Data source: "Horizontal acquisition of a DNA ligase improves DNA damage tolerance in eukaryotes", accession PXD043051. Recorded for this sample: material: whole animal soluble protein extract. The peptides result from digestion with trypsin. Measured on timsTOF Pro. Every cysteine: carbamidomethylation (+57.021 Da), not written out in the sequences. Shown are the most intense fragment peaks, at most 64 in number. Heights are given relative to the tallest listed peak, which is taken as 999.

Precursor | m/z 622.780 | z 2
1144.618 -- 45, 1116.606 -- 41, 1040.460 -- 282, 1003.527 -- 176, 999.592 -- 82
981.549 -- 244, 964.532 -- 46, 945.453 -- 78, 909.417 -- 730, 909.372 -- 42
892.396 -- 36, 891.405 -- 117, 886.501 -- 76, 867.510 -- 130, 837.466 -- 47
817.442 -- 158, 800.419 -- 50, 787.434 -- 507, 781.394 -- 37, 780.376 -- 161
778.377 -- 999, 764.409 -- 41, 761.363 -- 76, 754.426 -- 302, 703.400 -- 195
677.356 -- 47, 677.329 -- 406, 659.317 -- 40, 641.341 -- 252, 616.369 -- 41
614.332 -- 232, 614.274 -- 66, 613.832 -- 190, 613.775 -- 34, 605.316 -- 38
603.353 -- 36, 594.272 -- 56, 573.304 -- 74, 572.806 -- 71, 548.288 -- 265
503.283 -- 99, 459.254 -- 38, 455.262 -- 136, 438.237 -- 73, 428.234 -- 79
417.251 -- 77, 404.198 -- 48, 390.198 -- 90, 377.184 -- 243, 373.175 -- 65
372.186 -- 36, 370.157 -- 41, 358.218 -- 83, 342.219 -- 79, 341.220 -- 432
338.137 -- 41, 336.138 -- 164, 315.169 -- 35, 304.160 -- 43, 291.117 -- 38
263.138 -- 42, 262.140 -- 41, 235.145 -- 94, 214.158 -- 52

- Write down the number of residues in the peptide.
  The peptide is 10 residues long.

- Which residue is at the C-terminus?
  Arginine, i.e. R.

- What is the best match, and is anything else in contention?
  GFMMTEMIER (99%)

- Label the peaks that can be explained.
  - y2, 304.160
- b3, 336.138
- y4, 548.288
- y9++, 594.272
- precursor-H2O++, 613.775
- y5-H2O, 659.317
- y5, 677.329
- y6, 778.377
- y7-H2O, 891.405
- y7-NH3, 892.396
- y7, 909.417
- y8, 1040.460
Probably co-isolated: VYNLLWNPPK [z=2] - b2 263.138, y3 341.220, b3 377.184, y4 455.262, b5 603.353, y5 641.341, y6 754.426, y7 867.510, y8 981.549, y9 1144.618